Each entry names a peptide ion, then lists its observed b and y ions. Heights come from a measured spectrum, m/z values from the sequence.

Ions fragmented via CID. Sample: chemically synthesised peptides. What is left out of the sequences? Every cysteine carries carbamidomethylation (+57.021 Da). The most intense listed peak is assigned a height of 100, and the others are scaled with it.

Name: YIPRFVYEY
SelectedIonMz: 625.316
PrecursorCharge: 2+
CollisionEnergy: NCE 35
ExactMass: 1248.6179
msms:
  973.48: 100  # y7
  776.45: 59  # b6
  277.15: 53  # b2
  1068.55: 44  # b8
  939.51: 39  # b7
  534.78: 32  # b8²⁺
  474.19: 29  # y3
  311.12: 7  # y2
  265.66: 6  # b4²⁺
  530.31: 6  # b4
  720.32: 5  # y5
  677.38: 4  # b5
  543.78: 4  # y8²⁺
  876.43: 2  # y6
  573.26: 2  # y4
  470.26: 1  # b7²⁺
  1086.56: 1  # y8
  374.21: 1  # b3
  388.73: 1  # b6²⁺
  438.72: 1  # y6²⁺
  339.19: 1  # b5²⁺

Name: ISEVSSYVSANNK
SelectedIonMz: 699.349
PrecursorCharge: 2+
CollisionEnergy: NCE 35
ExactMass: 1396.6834
msms:
  969.46: 100  # y9
  533.27: 77  # y5
  632.34: 48  # y6
  882.43: 43  # y8
  795.40: 29  # y7
  865.43: 26  # b8
  1068.53: 24  # y10
  446.24: 21  # y4
  429.23: 17  # b4
  375.20: 14  # y3
  766.36: 13  # b7
  1197.57: 12  # y11
  516.27: 12  # b5
  952.46: 11  # b9
  330.17: 9  # b3
  599.29: 8  # y11²⁺
  1023.50: 6  # b10
  1284.61: 5  # y12
  642.81: 5  # y12²⁺
  603.30: 4  # b6
  1137.54: 4  # b11
  261.16: 4  # y2
  1251.59: 3  # b12
  201.12: 1  # b2
  485.24: 1  # y9²⁺
  398.20: 1  # y7²⁺
  441.72: 1  # y8²⁺

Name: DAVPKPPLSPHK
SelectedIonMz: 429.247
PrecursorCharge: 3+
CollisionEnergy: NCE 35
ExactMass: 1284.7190
msms:
  500.80: 100  # y9²⁺
  286.14: 11  # b3
  187.07: 9  # b2
  550.33: 9  # y10²⁺
  775.45: 5  # y7
  388.23: 1  # y7²⁺
  468.26: 1  # y4
  353.20: 1  # b7²⁺
  452.27: 1  # y8²⁺
  381.22: 1  # y3
  570.31: 1  # b11²⁺
  409.74: 1  # b8²⁺
  234.63: 1  # y4²⁺
  581.34: 1  # y5
  678.39: 1  # y6
  284.17: 1  # y2
  585.85: 1  # y11²⁺
  608.34: 1  # b6
  383.19: 1  # b4
  147.11: 1  # y1
  453.26: 1  # b9²⁺
  511.29: 1  # b5
  191.12: 1  # y3²⁺
  256.15: 1  # b5²⁺
  818.48: 1  # b8
  291.17: 1  # y5²⁺
  905.51: 1  # b9
  705.39: 1  # b7
  903.54: 1  # y8

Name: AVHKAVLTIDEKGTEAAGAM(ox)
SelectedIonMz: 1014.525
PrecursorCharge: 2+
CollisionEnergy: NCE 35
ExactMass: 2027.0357
msms:
  932.00: 100  # b19²⁺
  867.97: 47  # b17²⁺
  980.44: 34  # y10
  1095.46: 33  # y11
  1309.59: 33  # y13
  933.59: 33  # b9
  719.46: 31  # b7
  1048.61: 31  # b10
  1422.68: 29  # y14
  1592.78: 27  # y16
  1592.86: 27  # b15
  606.37: 21  # b6
  896.48: 18  # b18²⁺
  820.50: 18  # b8
  929.47: 16  # y18²⁺
  1208.55: 16  # y12
  1663.90: 13  # b16
  1521.75: 13  # y15
  1305.75: 12  # b12
  507.30: 12  # b5
  436.19: 11  # y5
  436.27: 11  # b4
  1177.66: 10  # b11
  851.39: 9  # y9
  1734.94: 8  # b17
  832.45: 6  # b16²⁺
  1463.82: 5  # b14
  723.30: 5  # y8
  365.15: 4  # y4
  860.94: 4  # y17²⁺
  308.17: 4  # b3
  1720.88: 4  # y17
  796.90: 3  # y16²⁺
  796.94: 3  # b15²⁺
  1362.77: 3  # b13
  1791.96: 1  # b18
  565.23: 1  # y6
  666.28: 1  # y7
  1863.00: 1  # b19
  761.38: 1  # y15²⁺
  294.11: 1  # y3
  589.33: 1  # b11²⁺
  711.84: 1  # y14²⁺
  490.72: 1  # y10²⁺
  604.78: 1  # y12²⁺
  732.41: 1  # b14²⁺
  653.38: 1  # b12²⁺
  1857.94: 1  # y18
  681.89: 1  # b13²⁺

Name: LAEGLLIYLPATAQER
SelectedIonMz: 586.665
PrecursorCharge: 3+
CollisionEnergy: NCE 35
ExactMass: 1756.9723
msms:
  772.39: 100  # y7
  386.70: 72  # y7²⁺
  873.51: 57  # b8
  986.59: 30  # b9
  787.43: 24  # y14²⁺
  503.26: 18  # y4
  443.24: 18  # y8²⁺
  710.44: 18  # b7
  524.77: 15  # y9²⁺
  604.30: 13  # y5
  637.86: 10  # y11²⁺
  597.36: 9  # b6
  484.28: 9  # b5
  432.22: 8  # y3
  675.34: 7  # y6
  175.12: 7  # y1
  722.91: 5  # y13²⁺
  885.48: 4  # y8
  304.16: 4  # y2
  822.95: 3  # y15²⁺
  314.17: 3  # b3
  338.17: 3  # y6²⁺
  371.19: 2  # b4
  185.13: 2  # b2
  581.32: 1  # y10²⁺
  1048.54: 1  # y9
  1154.68: 1  # b11
  252.13: 1  # y4²⁺
  216.61: 1  # y3²⁺
  1083.64: 1  # b10
  1255.73: 1  # b12
  1161.63: 1  # y10
  1326.77: 1  # b13

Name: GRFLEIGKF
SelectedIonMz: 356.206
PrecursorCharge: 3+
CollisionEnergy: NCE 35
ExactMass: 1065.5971
msms:
  302.17: 100  # b5²⁺
  464.29: 84  # y4
  232.65: 46  # y4²⁺
  603.32: 28  # b5
  474.28: 22  # b4
  166.09: 22  # y1
  351.20: 18  # y3
  237.64: 10  # b4²⁺
  297.17: 9  # y5²⁺
  593.33: 8  # y5
  451.27: 7  # b8²⁺
  361.20: 5  # b3
  214.13: 3  # b2
  294.18: 2  # y2
  505.30: 1  # y8²⁺
  427.24: 1  # y7²⁺
  176.10: 1  # y3²⁺
  716.41: 1  # b6
  181.10: 1  # b3²⁺
  773.43: 1  # b7

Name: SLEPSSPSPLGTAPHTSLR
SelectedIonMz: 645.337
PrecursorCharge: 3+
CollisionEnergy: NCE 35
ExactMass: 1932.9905
msms:
  802.92: 100  # y16²⁺
  667.36: 26  # y13²⁺
  330.17: 8  # b3
  867.44: 6  # y17²⁺
  201.12: 5  # b2
  710.88: 3  # y14²⁺
  601.28: 2  # b6
  575.32: 2  # y11²⁺
  754.40: 1  # y15²⁺
  613.34: 1  # y5
  785.37: 1  # b8
  470.25: 1  # y9²⁺
  427.22: 1  # b4
  355.70: 1  # y6²⁺
  375.24: 1  # y3
  781.43: 1  # y7
  882.42: 1  # b9
  882.48: 1  # y8
  441.74: 1  # y8²⁺
  995.50: 1  # b10
  514.25: 1  # b5
  1153.57: 1  # b12
  729.86: 1  # b15²⁺
  1149.64: 1  # y11
  1052.53: 1  # b11
  1052.58: 1  # y10
  823.90: 1  # b17²⁺
  780.39: 1  # b16²⁺
  307.17: 1  # y5²⁺
  288.20: 1  # y2
  1559.77: 1  # b16
  1420.75: 1  # y14
  476.28: 1  # y4

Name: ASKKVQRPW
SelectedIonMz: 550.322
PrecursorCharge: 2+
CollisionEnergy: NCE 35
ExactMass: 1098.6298
msms:
  685.38: 100  # y5
  813.47: 65  # y6
  586.31: 57  # y4
  514.33: 44  # b5
  514.80: 44  # y8²⁺
  471.29: 33  # y7²⁺
  798.49: 26  # b7
  458.25: 24  # y3
  302.15: 23  # y2
  407.24: 20  # y6²⁺
  448.28: 19  # b8²⁺
  415.27: 14  # b4
  287.17: 10  # b3
  642.39: 8  # b6
  399.75: 5  # b7²⁺
  205.10: 5  # y1
  941.57: 2  # y7
  159.08: 1  # b2
  321.70: 1  # b6²⁺
  895.55: 1  # b8
  343.19: 1  # y5²⁺
  1028.60: 1  # y8

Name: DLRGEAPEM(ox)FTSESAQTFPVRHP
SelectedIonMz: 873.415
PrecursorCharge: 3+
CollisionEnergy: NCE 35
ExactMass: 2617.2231
msms:
  605.35: 100  # y5
  752.42: 57  # y6
  1183.56: 55  # b21²⁺
  853.47: 52  # y7
  1252.09: 49  # b22²⁺
  1252.11: 49  # y22²⁺
  642.32: 39  # b6
  802.40: 29  # y14²⁺
  981.53: 24  # y8
  571.28: 24  # b5
  1015.45: 21  # b9
  1117.51: 21  # y20²⁺
  1007.45: 21  # b18²⁺
  1052.56: 19  # y9
  1024.48: 19  # y18²⁺
  409.23: 19  # y3
  1139.60: 18  # y10
  508.23: 16  # b9²⁺
  508.30: 16  # y4
  783.84: 15  # b14²⁺
  740.32: 15  # b13²⁺
  632.29: 13  # b11²⁺
  1162.52: 12  # b10
  678.34: 12  # y12²⁺
  1263.57: 11  # b11
  933.91: 11  # b17²⁺
  376.71: 10  # y6²⁺
  675.80: 9  # b12²⁺
  491.27: 9  # y8²⁺
  1055.97: 9  # b19²⁺
  570.30: 9  # y10²⁺
  1479.64: 8  # b13
  883.39: 8  # b16²⁺
  739.37: 7  # b7
  1268.64: 6  # y11
  1350.60: 6  # b12
  1355.67: 5  # y12
  1089.00: 5  # y19²⁺
  434.71: 5  # b8²⁺
  385.22: 5  # b3
  442.24: 4  # b4
  581.76: 4  # b10²⁺
  1765.77: 4  # b16
  427.24: 3  # y7²⁺
  1566.67: 3  # b14
  1456.72: 3  # y13
  1637.71: 3  # b15
  303.18: 3  # y5²⁺
  370.19: 2  # b7²⁺
  868.42: 2  # b8
  1195.56: 2  # y21²⁺
  1866.82: 2  # b17
  253.13: 1  # y2
  1603.79: 1  # y14
  286.15: 1  # b5²⁺

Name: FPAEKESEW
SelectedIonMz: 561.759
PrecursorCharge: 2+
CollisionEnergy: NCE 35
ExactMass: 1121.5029
msms:
  488.22: 100  # y8²⁺
  878.39: 43  # y7
  918.42: 34  # b8
  205.10: 16  # y1
  807.35: 10  # y6
  245.13: 10  # b2
  316.17: 9  # b3
  975.44: 9  # y8
  459.71: 8  # b8²⁺
  678.31: 8  # y5
  445.21: 7  # b4
  789.38: 5  # b7
  702.35: 3  # b6
  334.14: 3  # y2
  550.21: 2  # y4
  395.19: 2  # b7²⁺
  439.70: 2  # y7²⁺
  573.30: 2  # b5
  421.17: 1  # y3
  404.18: 1  # y6²⁺
  287.16: 1  # b5²⁺

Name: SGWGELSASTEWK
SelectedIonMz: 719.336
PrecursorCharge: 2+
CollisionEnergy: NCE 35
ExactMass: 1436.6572
msms:
  808.38: 100  # y7
  921.47: 73  # y8
  647.31: 54  # y11²⁺
  650.31: 54  # y5
  1107.53: 50  # y10
  630.29: 49  # b6
  563.28: 31  # y4
  517.20: 29  # b5
  1050.51: 22  # y9
  333.19: 22  # y2
  788.36: 20  # b8
  675.82: 17  # y12²⁺
  875.39: 15  # b9
  388.16: 14  # b4
  1105.48: 13  # b11
  462.23: 12  # y3
  1291.56: 12  # b12
  331.14: 8  # b3
  976.44: 7  # b10
  461.24: 7  # y8²⁺
  525.76: 7  # y9²⁺
  554.27: 4  # y10²⁺
  361.18: 3  # y6²⁺
  1293.61: 1  # y11
  404.70: 1  # y7²⁺
  721.35: 1  # y6
  1350.63: 1  # y12

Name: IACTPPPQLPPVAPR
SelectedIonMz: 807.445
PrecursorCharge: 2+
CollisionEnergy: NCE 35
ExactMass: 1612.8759
msms:
  584.85: 100  # y11²⁺
  1168.68: 51  # y11
  636.38: 39  # y6
  978.51: 20  # b9
  1071.63: 11  # y10
  1271.68: 10  # b12
  446.21: 8  # b4
  343.21: 7  # y3
  715.38: 6  # y13²⁺
  1342.72: 5  # b13
  1269.73: 5  # y12
  536.32: 5  # y10²⁺
  974.58: 4  # y9
  487.79: 4  # y9²⁺
  272.17: 3  # y2
  635.37: 3  # y12²⁺
  543.26: 3  # b5
  539.33: 3  # y5
  865.42: 2  # b8
  345.16: 2  # b3
  640.31: 1  # b6
  1075.56: 1  # b10
  1439.77: 1  # b14
  877.53: 1  # y8
  1172.61: 1  # b11
  375.24: 1  # y7²⁺
  442.28: 1  # y4
  439.27: 1  # y8²⁺

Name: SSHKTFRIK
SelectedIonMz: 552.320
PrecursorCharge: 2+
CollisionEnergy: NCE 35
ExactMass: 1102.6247
msms:
  465.29: 100  # y7²⁺
  664.41: 76  # y5
  792.51: 43  # y6
  479.27: 35  # b8²⁺
  440.23: 22  # b4
  563.37: 16  # y4
  312.13: 15  # b3
  508.80: 14  # y8²⁺
  541.27: 13  # b5
  957.53: 10  # b8
  422.72: 9  # b7²⁺
  416.30: 6  # y3
  844.44: 6  # b7
  396.76: 4  # y6²⁺
  260.20: 3  # y2
  929.57: 2  # y7
  282.19: 2  # y4²⁺
  688.34: 2  # b6
  344.67: 1  # b6²⁺
  175.07: 1  # b2
  271.14: 1  # b5²⁺
  332.71: 1  # y5²⁺